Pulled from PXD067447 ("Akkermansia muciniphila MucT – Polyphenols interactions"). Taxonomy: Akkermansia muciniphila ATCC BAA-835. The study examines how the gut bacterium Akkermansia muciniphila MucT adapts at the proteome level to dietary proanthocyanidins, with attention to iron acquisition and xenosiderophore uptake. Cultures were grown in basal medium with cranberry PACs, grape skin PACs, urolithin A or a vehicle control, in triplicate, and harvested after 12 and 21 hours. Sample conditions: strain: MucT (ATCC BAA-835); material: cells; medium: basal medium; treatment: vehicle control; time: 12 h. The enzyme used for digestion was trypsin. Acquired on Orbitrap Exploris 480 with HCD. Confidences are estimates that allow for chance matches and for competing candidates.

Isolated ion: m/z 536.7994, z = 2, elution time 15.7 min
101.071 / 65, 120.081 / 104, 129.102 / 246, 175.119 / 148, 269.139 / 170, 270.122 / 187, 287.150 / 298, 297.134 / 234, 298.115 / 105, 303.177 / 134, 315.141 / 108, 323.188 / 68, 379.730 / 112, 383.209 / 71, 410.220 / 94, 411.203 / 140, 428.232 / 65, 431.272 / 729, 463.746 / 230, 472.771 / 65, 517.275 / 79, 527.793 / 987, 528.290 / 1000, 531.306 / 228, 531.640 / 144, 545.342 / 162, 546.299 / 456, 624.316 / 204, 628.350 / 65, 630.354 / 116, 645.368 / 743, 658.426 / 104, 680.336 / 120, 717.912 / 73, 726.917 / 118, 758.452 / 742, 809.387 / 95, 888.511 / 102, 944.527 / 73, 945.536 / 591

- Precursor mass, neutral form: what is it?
  It comes to 1071.584 Da, via (m/z − 1.00728) × 2.

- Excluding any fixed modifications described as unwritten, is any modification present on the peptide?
  No reportable modification.

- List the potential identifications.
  {"QWIVDQRK": 0.99}

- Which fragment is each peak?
  528.29 (precursor-NH3^2), 527.79 (precursor-H2O^2), 645.37 (y5), 758.45 (y6), 431.27 (y3), 546.30 (y4), 287.15 (a2), 129.10 (y1-H2O), 297.13 (b2-H2O), 463.75 (b7^2), 624.32 (b5-H2O), 411.20 (b3-NH3), 379.73 (y6^2), 298.12 (b2-NH3), 410.22 (b3-H2O), 944.53 (y7), 323.19 (y5^2), 101.07 (a1), 428.23 (b3), 472.77 (y7^2)
Probably mixed in: KGETLSVIAR, charge 2, m/z 537.32; its peaks: 175.12 (y1), 545.34 (y5), 658.43 (y6), 888.51 (y8), 945.54 (y9)